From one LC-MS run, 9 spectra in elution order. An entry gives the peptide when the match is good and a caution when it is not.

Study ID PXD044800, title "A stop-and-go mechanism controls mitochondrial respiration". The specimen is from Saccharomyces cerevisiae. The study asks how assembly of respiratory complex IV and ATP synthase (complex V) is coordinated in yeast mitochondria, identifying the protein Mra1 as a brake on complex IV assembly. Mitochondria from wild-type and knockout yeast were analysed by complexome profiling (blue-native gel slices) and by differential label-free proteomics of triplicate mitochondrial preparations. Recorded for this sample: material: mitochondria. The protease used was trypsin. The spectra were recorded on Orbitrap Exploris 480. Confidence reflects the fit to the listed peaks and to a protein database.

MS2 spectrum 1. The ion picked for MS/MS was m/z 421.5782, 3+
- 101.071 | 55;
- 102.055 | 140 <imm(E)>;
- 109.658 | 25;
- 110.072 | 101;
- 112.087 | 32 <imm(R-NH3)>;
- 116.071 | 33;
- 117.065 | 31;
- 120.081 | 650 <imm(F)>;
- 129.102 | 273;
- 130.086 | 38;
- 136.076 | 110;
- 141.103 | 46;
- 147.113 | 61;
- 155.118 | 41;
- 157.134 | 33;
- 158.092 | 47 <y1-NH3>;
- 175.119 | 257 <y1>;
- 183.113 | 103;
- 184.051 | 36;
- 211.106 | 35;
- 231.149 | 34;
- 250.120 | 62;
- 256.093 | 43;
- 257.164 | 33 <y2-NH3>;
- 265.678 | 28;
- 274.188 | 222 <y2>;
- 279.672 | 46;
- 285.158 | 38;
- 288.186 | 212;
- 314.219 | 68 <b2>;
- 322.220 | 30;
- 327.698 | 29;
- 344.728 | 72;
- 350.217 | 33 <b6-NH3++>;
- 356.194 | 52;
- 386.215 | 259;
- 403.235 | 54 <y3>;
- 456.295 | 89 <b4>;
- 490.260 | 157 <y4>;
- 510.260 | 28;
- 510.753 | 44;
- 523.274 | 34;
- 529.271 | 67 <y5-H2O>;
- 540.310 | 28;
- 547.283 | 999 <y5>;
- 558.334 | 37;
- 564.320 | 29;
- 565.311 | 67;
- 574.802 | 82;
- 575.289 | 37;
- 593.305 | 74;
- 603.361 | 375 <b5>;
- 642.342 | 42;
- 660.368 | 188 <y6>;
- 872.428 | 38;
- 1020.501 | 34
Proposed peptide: KK(+57.02)AAFLGSEVR
Certainty: 0.70
Other possibilities: other [0.30]

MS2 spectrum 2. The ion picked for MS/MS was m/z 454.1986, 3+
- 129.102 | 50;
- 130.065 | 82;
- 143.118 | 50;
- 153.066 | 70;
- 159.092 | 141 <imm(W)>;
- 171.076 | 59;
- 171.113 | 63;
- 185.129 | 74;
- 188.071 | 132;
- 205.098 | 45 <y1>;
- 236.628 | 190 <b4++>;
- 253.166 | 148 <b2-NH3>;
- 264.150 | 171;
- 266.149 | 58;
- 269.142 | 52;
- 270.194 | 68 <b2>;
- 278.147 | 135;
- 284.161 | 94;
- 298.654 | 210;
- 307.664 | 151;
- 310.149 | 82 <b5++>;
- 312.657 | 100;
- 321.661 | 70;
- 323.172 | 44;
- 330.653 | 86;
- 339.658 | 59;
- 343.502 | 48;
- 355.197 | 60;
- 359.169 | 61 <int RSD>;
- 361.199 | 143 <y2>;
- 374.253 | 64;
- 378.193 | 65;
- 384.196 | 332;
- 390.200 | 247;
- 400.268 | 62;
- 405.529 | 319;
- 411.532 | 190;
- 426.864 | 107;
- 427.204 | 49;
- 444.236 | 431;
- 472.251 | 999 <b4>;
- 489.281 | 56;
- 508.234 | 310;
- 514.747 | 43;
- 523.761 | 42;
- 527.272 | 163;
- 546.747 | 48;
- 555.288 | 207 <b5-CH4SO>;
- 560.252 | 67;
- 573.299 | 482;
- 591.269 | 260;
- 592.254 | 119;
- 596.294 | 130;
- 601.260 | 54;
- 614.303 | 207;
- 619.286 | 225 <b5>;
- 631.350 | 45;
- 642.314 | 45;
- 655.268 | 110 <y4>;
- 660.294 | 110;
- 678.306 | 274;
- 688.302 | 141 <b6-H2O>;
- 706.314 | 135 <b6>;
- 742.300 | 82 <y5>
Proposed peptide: IRSDM(+15.99)SM(+31.99)MRW
Certainty: 0.45
Other possibilities: IRSDM(+15.99)SMM(+31.99)RW [0.45]

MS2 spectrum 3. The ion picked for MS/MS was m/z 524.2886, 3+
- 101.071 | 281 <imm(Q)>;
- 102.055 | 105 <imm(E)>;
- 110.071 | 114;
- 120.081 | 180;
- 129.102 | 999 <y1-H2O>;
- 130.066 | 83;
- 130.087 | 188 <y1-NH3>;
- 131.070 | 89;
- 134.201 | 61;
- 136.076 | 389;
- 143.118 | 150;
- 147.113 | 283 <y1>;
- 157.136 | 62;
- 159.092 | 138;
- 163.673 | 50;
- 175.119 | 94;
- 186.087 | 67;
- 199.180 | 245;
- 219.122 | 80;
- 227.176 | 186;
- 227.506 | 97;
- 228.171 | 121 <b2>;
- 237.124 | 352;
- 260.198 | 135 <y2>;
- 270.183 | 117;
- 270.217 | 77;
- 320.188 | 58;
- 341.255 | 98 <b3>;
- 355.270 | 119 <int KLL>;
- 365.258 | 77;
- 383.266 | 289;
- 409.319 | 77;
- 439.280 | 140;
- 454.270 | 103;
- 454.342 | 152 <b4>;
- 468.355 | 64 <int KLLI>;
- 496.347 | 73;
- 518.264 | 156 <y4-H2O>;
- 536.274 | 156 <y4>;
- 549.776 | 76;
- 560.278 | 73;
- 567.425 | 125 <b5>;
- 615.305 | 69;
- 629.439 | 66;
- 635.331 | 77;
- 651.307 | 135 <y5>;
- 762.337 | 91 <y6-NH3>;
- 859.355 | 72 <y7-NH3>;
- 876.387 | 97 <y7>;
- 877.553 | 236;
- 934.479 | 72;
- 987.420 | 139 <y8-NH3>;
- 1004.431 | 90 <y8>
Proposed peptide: VKLLIQN(-17.03)QDEM(+15.99)LK
Certainty: 0.25
Other possibilities: VKLLIQNQ(-17.03)DEM(+15.99)LK [0.25]; VKILIQNQ(-17.03)DEM(+15.99)IK [0.25]; other [0.25]

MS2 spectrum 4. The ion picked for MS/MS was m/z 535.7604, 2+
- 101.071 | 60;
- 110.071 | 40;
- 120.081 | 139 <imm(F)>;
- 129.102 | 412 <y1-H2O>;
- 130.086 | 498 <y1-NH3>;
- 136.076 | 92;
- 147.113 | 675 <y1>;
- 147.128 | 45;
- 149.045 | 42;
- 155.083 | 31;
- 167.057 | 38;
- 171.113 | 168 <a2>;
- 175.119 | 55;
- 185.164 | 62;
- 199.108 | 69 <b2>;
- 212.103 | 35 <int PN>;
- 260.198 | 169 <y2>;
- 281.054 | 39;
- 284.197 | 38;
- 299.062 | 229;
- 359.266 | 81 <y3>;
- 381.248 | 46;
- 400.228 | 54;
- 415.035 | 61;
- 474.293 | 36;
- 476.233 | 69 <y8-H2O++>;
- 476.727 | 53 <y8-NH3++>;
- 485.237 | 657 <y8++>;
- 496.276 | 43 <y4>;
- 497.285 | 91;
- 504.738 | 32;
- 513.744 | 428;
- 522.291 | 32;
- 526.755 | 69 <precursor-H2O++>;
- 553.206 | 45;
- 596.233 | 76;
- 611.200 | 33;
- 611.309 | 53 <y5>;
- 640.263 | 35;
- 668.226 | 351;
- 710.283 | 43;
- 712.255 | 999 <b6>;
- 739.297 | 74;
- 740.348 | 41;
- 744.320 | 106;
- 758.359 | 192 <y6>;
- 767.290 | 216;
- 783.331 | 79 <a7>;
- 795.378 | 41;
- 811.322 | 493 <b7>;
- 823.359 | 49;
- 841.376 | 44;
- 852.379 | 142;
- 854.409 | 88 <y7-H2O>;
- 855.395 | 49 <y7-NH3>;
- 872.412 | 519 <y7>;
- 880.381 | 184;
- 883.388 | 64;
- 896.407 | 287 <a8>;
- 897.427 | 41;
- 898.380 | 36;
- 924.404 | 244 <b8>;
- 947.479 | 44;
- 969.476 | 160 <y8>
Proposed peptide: TPNFDDVLK with a sodium ion in place of a proton (+21.982 Da) (unlocalised)
Certainty: 0.90

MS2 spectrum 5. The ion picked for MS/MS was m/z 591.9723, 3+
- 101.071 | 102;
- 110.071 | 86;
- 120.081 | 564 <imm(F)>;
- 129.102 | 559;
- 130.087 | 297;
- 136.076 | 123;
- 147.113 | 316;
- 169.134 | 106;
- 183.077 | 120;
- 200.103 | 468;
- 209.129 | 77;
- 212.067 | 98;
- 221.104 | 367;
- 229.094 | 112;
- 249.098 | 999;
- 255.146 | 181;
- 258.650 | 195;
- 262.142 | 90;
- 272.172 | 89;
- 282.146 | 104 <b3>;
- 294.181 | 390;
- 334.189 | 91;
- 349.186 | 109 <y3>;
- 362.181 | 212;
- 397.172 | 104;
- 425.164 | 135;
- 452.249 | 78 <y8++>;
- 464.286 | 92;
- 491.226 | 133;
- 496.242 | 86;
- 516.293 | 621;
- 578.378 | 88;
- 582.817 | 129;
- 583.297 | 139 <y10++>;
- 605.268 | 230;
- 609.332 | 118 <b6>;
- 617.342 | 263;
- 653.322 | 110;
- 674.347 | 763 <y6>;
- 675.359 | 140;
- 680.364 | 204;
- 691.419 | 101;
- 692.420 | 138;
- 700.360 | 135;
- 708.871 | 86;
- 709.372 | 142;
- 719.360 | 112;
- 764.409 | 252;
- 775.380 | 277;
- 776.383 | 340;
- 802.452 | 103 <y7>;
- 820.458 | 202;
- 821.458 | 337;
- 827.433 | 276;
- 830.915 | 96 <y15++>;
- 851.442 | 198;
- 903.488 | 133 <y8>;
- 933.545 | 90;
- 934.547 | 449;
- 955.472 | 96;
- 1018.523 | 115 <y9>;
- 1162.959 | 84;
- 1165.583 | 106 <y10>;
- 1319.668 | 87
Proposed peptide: LE(-18.01)GIDVFDTKPLDSSR
Certainty: 0.65
Other possibilities: LEGID(-18.01)VFDTKPLDSSR [0.25]; other [0.10]

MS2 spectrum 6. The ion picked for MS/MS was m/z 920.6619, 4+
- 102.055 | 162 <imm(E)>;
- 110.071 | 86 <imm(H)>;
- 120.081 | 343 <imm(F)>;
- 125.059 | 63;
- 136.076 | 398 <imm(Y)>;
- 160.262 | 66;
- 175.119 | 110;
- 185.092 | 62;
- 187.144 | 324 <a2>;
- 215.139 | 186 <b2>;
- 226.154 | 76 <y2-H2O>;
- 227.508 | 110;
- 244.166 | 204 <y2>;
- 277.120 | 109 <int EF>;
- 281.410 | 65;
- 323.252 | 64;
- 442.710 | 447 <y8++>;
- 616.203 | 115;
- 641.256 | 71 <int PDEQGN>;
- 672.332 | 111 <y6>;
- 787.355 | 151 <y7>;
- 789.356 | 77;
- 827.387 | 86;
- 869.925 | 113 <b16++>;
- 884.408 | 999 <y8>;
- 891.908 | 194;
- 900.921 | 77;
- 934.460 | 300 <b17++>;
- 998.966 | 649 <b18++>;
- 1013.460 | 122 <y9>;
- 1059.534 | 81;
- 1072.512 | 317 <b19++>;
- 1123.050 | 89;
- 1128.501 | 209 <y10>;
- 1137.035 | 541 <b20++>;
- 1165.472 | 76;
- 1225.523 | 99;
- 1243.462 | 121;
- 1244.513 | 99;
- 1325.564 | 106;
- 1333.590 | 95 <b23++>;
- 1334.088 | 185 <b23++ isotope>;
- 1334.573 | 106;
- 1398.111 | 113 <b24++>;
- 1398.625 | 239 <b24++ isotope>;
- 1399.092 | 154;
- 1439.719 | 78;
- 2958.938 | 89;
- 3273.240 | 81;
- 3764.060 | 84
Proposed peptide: TLVGVSHTNEEVRNMAEEFEYDDEPDEQGNPK via the M+1 peak
Certainty: 0.90
Explained intensity: 74% | Stretches of unproven order: T1-L2, V3-A16, Y21-D22, E27-N30, P31-K32

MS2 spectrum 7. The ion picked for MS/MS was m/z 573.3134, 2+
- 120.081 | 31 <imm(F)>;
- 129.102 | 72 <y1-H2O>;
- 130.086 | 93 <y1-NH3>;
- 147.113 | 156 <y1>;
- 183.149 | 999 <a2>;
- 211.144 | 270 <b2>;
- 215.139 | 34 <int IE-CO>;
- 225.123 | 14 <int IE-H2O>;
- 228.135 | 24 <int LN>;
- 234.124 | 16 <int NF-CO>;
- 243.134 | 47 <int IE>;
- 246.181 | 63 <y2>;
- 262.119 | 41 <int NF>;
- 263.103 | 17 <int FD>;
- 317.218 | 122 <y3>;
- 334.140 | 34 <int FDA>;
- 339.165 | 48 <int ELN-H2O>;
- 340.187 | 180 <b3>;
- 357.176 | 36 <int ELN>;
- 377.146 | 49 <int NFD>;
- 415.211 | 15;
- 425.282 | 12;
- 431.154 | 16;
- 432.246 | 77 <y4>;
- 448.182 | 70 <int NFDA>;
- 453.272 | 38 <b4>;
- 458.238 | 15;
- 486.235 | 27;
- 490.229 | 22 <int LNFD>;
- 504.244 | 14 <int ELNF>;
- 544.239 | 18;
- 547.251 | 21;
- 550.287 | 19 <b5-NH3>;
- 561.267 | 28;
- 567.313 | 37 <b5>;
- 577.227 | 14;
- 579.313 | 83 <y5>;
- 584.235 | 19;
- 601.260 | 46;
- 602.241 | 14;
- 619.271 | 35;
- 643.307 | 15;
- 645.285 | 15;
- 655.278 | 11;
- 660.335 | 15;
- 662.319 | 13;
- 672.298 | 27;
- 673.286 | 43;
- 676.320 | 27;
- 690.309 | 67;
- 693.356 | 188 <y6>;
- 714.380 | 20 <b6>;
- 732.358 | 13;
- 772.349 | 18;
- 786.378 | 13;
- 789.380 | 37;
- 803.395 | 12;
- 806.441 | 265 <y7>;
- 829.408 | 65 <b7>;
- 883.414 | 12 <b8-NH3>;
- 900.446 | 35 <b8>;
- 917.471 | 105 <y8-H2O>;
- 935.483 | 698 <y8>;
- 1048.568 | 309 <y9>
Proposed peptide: PIELNFDAVK
Certainty: 0.99
Precursor mass error: -0.5 ppm | Explained intensity: 88% | Stretches of unproven order: none

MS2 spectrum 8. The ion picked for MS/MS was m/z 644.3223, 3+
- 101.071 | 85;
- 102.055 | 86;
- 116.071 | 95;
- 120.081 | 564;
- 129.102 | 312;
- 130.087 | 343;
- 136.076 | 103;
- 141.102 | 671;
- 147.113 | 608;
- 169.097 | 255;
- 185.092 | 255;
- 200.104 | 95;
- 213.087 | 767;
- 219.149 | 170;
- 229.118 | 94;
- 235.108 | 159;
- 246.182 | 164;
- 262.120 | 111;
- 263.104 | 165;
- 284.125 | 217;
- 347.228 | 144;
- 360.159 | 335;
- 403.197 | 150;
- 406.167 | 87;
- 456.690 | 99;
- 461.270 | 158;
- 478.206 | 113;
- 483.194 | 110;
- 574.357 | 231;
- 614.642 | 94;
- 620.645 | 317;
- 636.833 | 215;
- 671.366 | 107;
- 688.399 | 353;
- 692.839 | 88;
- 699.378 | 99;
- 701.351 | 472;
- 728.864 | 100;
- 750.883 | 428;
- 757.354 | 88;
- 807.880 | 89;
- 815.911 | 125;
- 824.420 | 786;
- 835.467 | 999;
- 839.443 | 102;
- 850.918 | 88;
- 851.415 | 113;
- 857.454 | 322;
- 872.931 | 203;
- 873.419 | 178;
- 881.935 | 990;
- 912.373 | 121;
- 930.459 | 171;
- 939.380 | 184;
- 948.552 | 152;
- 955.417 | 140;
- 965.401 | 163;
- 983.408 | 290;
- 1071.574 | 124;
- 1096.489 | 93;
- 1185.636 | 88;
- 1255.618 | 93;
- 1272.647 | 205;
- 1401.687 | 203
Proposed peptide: no peptide assigned

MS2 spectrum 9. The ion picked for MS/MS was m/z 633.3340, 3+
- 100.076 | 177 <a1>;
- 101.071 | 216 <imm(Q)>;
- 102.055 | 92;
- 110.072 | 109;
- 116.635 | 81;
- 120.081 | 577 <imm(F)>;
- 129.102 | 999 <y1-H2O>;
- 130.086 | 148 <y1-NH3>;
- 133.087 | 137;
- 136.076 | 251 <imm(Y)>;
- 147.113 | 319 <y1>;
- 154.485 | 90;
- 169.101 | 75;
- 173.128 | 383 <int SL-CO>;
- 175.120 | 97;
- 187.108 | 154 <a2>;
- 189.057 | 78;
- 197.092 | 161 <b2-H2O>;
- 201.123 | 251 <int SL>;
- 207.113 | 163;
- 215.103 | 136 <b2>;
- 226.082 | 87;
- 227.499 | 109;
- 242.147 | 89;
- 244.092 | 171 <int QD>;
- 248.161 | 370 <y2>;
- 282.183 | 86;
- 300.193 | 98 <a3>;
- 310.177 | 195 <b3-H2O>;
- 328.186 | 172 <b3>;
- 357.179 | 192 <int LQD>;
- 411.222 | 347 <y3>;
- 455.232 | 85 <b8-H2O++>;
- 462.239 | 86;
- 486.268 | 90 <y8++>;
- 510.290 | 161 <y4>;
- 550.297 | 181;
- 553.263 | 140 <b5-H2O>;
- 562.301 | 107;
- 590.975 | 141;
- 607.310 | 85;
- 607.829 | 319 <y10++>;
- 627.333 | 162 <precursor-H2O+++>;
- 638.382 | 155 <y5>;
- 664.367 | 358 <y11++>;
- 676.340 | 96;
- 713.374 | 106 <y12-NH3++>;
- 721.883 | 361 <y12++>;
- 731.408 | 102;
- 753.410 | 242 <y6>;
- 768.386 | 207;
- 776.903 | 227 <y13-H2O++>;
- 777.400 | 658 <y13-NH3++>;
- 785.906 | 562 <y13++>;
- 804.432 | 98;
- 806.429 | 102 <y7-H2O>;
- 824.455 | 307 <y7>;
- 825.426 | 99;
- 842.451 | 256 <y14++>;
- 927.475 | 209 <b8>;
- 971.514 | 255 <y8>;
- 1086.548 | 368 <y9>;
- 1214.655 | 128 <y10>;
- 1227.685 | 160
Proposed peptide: (+27.99)-VSLQDIKDFADKVYTK
Certainty: 0.75
Other possibilities: VS(+27.99)LQDIKDFADKVYTK [0.10]